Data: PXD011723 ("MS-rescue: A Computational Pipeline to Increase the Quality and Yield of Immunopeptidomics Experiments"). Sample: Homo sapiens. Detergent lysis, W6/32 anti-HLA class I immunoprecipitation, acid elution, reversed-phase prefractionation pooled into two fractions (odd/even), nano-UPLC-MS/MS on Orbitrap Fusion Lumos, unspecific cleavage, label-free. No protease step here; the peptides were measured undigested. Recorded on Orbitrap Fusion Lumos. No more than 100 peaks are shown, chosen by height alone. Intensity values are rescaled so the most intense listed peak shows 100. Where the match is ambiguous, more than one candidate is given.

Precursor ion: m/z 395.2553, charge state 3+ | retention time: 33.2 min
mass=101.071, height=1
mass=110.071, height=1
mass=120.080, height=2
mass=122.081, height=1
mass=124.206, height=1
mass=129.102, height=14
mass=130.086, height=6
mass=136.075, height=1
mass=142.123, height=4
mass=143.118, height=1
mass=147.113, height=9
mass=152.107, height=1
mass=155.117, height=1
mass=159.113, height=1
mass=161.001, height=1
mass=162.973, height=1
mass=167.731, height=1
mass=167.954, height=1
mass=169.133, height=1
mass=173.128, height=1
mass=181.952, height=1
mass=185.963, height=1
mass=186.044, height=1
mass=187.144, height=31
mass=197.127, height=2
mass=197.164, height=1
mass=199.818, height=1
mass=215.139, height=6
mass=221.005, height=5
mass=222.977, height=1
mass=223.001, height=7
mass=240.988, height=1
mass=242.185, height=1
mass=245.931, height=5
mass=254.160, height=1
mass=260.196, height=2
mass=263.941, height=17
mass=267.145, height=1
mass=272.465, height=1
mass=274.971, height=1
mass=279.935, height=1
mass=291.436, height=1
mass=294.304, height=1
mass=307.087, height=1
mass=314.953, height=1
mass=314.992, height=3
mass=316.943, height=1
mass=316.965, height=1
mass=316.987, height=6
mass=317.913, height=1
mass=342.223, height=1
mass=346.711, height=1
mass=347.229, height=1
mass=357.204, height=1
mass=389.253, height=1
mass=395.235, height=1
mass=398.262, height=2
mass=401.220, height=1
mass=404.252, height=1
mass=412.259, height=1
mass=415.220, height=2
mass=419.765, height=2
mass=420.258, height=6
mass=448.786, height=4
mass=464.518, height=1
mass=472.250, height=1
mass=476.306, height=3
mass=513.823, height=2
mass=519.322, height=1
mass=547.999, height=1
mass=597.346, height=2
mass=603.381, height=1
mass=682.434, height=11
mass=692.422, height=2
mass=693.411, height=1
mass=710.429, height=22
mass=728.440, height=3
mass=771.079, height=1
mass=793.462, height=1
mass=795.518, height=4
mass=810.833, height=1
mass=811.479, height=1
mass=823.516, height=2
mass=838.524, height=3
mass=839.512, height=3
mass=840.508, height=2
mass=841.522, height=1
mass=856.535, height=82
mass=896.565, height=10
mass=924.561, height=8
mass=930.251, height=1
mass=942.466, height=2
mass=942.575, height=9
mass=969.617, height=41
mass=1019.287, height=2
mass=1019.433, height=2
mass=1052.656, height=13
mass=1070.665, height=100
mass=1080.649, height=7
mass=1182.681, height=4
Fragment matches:
y1 147.113
y2 260.196
y3 347.229
y4 404.252
y6 603.381
y8 856.535
y9 969.617
y10 1070.665
b2 215.139
b9 924.561
b10^2+ 519.322
y1-18 129.102
y1-17 130.086
y2-18 242.185
y8-18 838.524
y8-17 839.512
y8-18^2+ 419.765
y8-17^2+ 420.258
y9-18^2+ 476.306
y10-18 1052.656
b2-18 197.127
a2 187.144
a9 896.565
precursor-18^3+ 389.253
internal-PR 254.160
internal-PRKAGS 597.346
y8-17 isotope 840.508
Best match: ITIPRKAGSLK [near certain]
Mods: none; Formula: C53H98N16O14; Bond coverage: 8 of 10; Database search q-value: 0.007; Taxon: Homo sapiens; Order not shown by the fragments: P4-R5, K6-A7